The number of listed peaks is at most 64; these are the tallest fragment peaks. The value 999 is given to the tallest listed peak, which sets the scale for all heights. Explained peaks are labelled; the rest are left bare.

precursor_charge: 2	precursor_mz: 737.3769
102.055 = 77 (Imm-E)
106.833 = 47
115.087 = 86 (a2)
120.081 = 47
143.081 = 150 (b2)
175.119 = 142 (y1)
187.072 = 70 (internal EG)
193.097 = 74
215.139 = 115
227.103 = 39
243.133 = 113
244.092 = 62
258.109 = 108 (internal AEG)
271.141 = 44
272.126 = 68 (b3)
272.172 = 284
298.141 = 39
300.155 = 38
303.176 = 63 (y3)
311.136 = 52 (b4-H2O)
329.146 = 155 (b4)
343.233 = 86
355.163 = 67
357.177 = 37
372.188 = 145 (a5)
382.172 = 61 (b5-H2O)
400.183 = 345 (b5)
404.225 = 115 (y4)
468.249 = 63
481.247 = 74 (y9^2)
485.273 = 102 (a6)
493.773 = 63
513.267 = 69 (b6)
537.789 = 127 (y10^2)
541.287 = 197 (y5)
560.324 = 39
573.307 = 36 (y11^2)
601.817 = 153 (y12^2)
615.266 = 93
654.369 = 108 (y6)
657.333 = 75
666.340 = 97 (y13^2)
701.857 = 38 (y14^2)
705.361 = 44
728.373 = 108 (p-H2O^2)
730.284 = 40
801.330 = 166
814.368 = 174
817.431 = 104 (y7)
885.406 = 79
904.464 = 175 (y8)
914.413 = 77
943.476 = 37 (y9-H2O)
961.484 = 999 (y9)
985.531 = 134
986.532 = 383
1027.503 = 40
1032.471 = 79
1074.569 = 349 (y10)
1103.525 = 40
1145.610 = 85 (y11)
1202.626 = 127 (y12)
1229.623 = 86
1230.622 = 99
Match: AAEGAIGSYIHTGAR [0.99]
PTMs: none; Formula: C63H100N20O21; Calculated mass: 1472.7372 Da; Error: +1.4 ppm; Share of listed intensity explained: 62%; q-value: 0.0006

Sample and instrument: Sample conditions: organism: Synechococcus; treatment: cyanophage infection. Enzymatic digestion was performed using trypsin. Precursors were fragmented using HCD; instrument: Q Exactive.